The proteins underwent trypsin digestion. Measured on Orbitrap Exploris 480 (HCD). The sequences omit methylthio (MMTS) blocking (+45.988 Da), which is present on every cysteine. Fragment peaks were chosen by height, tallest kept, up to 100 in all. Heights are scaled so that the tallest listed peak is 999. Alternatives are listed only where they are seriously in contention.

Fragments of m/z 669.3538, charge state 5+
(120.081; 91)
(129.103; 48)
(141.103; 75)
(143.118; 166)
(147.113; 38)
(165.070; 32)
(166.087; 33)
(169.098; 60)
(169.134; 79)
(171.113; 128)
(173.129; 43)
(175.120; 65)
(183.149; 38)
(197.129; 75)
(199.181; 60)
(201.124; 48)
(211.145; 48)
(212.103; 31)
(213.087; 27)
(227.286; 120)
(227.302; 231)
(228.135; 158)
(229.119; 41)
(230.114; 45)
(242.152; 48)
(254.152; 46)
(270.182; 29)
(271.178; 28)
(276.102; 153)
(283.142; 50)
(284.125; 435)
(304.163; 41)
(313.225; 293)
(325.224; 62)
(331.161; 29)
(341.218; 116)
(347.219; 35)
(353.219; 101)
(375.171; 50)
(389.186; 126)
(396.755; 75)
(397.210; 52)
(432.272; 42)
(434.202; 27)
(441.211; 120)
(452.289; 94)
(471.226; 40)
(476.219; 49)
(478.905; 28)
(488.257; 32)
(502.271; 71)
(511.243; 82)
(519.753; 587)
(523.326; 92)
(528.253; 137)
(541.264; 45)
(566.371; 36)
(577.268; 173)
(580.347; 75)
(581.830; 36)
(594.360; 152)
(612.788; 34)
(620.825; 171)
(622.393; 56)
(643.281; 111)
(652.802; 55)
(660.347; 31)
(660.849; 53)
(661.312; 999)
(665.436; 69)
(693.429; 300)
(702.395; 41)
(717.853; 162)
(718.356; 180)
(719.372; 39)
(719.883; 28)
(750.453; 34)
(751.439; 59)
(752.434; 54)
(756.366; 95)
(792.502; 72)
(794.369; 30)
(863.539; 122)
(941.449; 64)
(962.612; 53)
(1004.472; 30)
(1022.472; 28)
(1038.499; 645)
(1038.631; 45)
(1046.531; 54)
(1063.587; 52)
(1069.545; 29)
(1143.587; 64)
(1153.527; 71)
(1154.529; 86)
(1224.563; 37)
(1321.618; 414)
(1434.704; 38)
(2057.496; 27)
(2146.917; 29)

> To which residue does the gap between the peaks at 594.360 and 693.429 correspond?
Observed 99.069, residue mass 99.068, matched to valine (V).

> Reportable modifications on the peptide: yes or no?
Yes, report oxidation on M17.

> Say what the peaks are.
{"y12²⁺": 661.312, "y9": 1038.499, "y9²⁺": 519.753, "int PAD": 284.125, "y12": 1321.618, "b8": 693.429, "a4": 313.225, "y13²⁺ isotope": 718.356, "y10²⁺": 577.268, "a2": 143.118, "y13²⁺": 717.853, "b3": 228.135, "int M[Oxidation]Q": 276.102, "b7": 594.360, "y4": 528.253, "b2": 171.113, "int M[Oxidation]QI": 389.186, "b10": 863.539, "y12³⁺": 441.211, "b4": 341.218, "y5": 643.281, "int PVGV": 353.219, "y6": 756.366, "int QIIP": 452.289, "int PVGVVA": 523.326, "y10 isotope": 1154.529, "y9-NH3²⁺": 511.243, "int PV-CO": 169.134, "int PA-CO": 141.103, "int PV": 197.129, "b9": 792.502, "int M[Oxidation]QII": 502.271, "y10": 1153.527, "a8": 665.436, "y1": 175.120, "y8": 941.449, "int PA": 169.098, "y12-NH3²⁺": 652.802, "b11": 962.612, "int IPAD": 397.210, "int PGQ": 283.142, "int VM[Oxidation]Q": 375.171, "int QTVM[Oxidation]": 476.219, "int QI": 242.152, "int TV": 201.124, "int IP": 211.145, "int PVG": 254.152, "int TQ": 230.114, "int TV-CO": 173.129, "y2": 304.163, "int VE": 229.119, "y8²⁺": 471.226, "y13": 1434.704, "int IP-CO": 183.149, "y11": 1224.563, "a7": 566.371, "y11²⁺": 612.788, "int VM[Oxidation]QI": 488.257, "int TQ-H2O": 212.103, "int TQT": 331.161, "int VVA": 270.182, "y13³⁺": 478.905, "int DP": 213.087, "y7-NH3²⁺": 434.202}

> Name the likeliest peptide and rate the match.
#1 LGGIPVGVVAVETQTVM[Oxidation]QIIPADPGQLDSHER (prob. 0.99)